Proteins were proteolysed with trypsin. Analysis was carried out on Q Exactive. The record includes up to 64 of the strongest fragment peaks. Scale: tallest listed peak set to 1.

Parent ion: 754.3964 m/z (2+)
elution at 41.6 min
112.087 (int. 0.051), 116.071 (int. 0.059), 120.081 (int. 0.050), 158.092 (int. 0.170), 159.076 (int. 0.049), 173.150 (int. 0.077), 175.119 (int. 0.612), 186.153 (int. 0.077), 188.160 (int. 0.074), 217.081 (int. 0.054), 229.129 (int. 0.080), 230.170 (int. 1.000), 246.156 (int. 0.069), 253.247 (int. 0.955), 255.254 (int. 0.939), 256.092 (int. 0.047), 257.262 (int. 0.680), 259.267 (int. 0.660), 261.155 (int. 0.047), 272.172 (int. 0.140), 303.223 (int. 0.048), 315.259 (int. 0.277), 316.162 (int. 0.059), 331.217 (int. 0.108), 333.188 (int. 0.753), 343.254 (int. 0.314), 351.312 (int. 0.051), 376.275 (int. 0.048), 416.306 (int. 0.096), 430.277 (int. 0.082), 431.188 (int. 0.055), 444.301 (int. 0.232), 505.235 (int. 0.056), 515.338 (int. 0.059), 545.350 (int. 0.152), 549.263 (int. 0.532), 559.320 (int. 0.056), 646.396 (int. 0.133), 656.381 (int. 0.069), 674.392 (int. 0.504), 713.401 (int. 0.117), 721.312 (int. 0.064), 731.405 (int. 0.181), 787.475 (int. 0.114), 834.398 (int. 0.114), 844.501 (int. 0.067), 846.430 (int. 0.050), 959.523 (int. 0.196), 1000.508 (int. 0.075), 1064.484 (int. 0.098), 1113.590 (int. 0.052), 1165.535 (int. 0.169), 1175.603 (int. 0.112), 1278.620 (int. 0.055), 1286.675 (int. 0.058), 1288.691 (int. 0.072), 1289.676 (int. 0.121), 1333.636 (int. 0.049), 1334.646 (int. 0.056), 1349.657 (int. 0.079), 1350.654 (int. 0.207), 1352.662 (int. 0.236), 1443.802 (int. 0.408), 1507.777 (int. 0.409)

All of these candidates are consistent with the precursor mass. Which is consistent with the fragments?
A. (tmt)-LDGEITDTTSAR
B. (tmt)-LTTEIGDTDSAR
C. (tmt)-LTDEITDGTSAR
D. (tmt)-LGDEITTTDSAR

B; (tmt)-LTTEIGDTDSAR. Matched b and y fragment ions: 6 for A, 16 for B, 9 for C and 8 for D.

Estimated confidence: 99%
Peak assignments: cleaved tag = 230.17; y3 = 333.19; y1 = 175.12; y5 = 549.26; b4 = 674.39; parent = 1507.78; b1 = 343.25; a1 = 315.26; b2 = 444.30; b7 = 959.52; y1-NH3 = 158.09; y11 = 1165.54; b3 = 545.35; a4 = 646.40; y8 = 834.40; b5 = 787.48; b9 = 1175.60; y10 = 1064.48; a2 = 416.31; y2-NH3 = 229.13; y2 = 246.16; b4-H2O = 656.38; b6 = 844.50; y7 = 721.31; y3-NH3 = 316.16; y4-NH3 = 431.19; R-NH3 immonium = 112.09